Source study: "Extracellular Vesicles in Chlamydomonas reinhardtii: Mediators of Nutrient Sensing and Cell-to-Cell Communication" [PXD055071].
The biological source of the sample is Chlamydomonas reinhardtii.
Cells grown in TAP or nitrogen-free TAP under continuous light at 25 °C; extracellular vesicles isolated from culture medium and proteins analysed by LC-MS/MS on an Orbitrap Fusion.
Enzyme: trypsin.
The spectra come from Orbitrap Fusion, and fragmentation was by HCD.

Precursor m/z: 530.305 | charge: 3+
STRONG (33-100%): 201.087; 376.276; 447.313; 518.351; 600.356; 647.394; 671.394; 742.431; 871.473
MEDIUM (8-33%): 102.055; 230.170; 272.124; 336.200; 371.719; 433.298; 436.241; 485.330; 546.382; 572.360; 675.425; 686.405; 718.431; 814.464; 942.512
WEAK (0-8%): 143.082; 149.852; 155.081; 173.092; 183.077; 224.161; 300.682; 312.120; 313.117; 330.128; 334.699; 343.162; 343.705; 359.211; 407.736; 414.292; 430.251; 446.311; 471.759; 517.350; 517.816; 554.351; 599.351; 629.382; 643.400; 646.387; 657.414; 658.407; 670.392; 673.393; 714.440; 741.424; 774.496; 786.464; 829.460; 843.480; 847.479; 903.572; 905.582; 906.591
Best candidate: [+229.1629]-EAVAAAEAEAAK[+229.1629]
P(correct): 0.99
Mods: a TMT 6/10/11-plex tag on the N-terminus and a TMT 6/10/11-plex tag on K12 | Elemental formula: C63[13C]8H119N15[15N]2O23 | Backbone bonds with an ion: 10 of 11 | Protein match: GH16 domain-containing protein (CHLRE_12g509200v5, A0A2K3D2P5) | Location: 449-460 | Organism: Chlamydomonas reinhardtii | Residues the ladder does not order: V3-A4
Fragment matches: Imm-E = 102.055, int AA = 143.082, int AE-CO = 173.092, int AE-H2O = 183.077, int AE = 201.087, y2++ = 224.161, intact tag = 230.170, int AAE = 272.124, int EAE-H2O = 312.120, int EAE = 330.128, int AAAE = 343.162, b1 = 359.211, y1 = 376.276, b2 = 430.251, y2 = 447.313, y3 = 518.351, a4 = 572.360, b4 = 600.356, y4-H2O = 629.382, a5 = 643.400, y4 = 647.394, b5 = 671.394, a6 = 714.440, y5 = 718.431, b6 = 742.431, y6-H2O = 829.460, a7 = 843.480, y6 = 847.479, b7 = 871.473, b8 = 942.512